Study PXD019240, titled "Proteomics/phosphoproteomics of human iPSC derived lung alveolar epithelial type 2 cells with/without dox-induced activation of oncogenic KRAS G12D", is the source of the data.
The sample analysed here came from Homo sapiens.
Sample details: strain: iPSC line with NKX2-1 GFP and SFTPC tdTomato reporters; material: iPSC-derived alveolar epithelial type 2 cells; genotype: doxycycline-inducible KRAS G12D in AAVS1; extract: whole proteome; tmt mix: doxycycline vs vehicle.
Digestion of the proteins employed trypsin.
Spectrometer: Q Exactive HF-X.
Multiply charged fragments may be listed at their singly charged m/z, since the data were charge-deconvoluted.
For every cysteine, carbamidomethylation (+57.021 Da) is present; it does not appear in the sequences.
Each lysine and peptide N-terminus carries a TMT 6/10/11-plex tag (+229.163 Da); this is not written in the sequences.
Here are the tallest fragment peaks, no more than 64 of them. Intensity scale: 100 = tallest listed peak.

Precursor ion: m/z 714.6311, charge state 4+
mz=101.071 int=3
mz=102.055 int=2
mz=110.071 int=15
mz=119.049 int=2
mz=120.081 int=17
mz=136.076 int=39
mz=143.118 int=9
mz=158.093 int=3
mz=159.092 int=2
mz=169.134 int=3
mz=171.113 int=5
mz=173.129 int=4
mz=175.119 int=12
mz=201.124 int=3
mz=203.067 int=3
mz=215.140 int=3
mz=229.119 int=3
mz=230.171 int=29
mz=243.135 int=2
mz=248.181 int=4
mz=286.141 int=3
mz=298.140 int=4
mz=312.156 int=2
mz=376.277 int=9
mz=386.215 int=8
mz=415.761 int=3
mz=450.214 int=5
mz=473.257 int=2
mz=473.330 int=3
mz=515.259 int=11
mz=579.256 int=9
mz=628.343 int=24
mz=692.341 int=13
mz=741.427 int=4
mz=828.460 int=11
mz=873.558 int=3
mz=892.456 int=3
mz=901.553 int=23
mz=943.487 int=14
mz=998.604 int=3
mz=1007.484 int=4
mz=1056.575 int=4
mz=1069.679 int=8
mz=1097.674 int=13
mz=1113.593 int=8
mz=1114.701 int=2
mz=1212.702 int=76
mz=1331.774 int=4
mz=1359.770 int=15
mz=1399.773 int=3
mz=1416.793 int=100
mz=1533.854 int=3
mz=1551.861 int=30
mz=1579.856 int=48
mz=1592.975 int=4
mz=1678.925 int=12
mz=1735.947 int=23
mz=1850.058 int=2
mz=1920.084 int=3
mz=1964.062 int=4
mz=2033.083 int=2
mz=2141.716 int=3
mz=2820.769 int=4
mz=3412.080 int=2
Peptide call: NEKAPVDFGYVGIDSILEQM(+15.99)R [firm]
PTMs: oxidation on M20
Theoretical neutral mass: 2854.4941 Da
Precursor mass error: +0.4 ppm
Matched intensity: 90%
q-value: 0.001
Source protein: Septin-9 (SEPTIN9, Q9UHD8)
Location: 269-289
Order not shown by the fragments: N1-E2, S15-I16, Q19-M20
Identified fragments: 1416.793 b(9), 1212.702 b(7), 1579.856 b(10), 136.076 imm(Y), 1551.861 a(10), 230.171 whole tag, 628.343 y(5)-CH4SO, 901.553 b(4), 1735.947 b(12), 120.081 imm(F), 1359.770 b(8), 943.487 y(8)-CH4SO, 692.341 y(5), 1097.674 b(6), 1678.925 b(11), 175.119 y(1), 515.259 y(4)-CH4SO, 828.460 y(7)-CH4SO, 579.256 y(4), 143.118 int(GI-CO), 1113.593 y(10)-CH4SO, 1069.679 a(6), 386.215 y(3)-CH4SO, 450.214 y(3), 171.113 int(GI), 741.427 y(6)-CH4SO, 173.129 int(SI-CO), 1056.575 y(9)-CH4SO, 1964.062 b(14), 1331.774 a(8), 1007.484 y(8), 873.558 a(4), 201.124 int(SI), 286.141 int(GID), 229.119 int(ID), 1399.773 b(9)-NH3, 892.456 y(7), 203.067 int(DS), 158.093 y(1)-NH3, 998.604 b(5), 101.071 imm(Q), 215.140 int(LE-CO), 415.761 b(3)(2+), 312.156 int(PVD), 2033.083 b(15)-H2O, 102.055 imm(E), 473.257 b(2), 243.135 int(LE)